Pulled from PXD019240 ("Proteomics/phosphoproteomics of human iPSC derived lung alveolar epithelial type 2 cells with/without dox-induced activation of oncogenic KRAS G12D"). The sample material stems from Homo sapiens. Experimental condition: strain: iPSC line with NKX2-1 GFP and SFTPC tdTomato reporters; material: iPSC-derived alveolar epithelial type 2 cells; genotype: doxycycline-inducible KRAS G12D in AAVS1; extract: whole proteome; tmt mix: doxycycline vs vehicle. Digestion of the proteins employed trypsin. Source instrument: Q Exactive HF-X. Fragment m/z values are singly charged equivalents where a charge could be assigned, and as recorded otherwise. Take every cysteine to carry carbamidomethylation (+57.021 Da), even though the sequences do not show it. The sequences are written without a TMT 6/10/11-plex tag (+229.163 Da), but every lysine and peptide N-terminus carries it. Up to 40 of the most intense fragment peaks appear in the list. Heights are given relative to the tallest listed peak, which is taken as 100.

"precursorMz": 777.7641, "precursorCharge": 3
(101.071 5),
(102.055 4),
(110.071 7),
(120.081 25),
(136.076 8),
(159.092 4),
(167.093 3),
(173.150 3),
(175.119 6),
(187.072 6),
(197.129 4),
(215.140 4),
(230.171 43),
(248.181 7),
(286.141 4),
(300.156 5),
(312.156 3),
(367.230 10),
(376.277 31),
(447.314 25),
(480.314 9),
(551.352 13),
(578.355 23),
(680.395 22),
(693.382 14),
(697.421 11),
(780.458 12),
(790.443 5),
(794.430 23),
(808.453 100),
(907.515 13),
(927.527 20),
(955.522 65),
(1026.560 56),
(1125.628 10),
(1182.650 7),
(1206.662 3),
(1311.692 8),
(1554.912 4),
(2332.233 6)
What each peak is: 101.071 imm(Q); 102.055 imm(E); 110.071 imm(H); 120.081 imm(F); 187.072 int. GE; 197.129 int. IT-H2O; 215.140 int. IT; 230.171 intact tag; 286.141 int. VGE; 300.156 int. GEI; 367.230 b1; 376.277 y1; 447.314 y2; 480.314 b2; 551.352 b3; 578.355 y3; 680.395 b4; 693.382 y4; 780.458 a5; 790.443 b5-H2O; 794.430 y5; 808.453 b5; 907.515 y6; 927.527 a6; 955.522 b6; 1026.560 b7; 1125.628 b8; 1182.650 b9; 1206.662 y9; 1311.692 b10
Peptide: HLAEQFAVGEIITDMAK
Estimated confidence: 99%
Modified residues: only the fixed ones; Elemental formula: C99[13C]8H173N23[15N]2O30S; Theoretical neutral mass: 2330.2710 Da; Precursor error: -0.2 ppm; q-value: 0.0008; Protein match: Serine/threonine-protein kinase VRK1 (VRK1, Q99986); Residues: 18-34; Species: Homo sapiens; Neutral mass: 2330.270 Da; Stretches of unproven order: none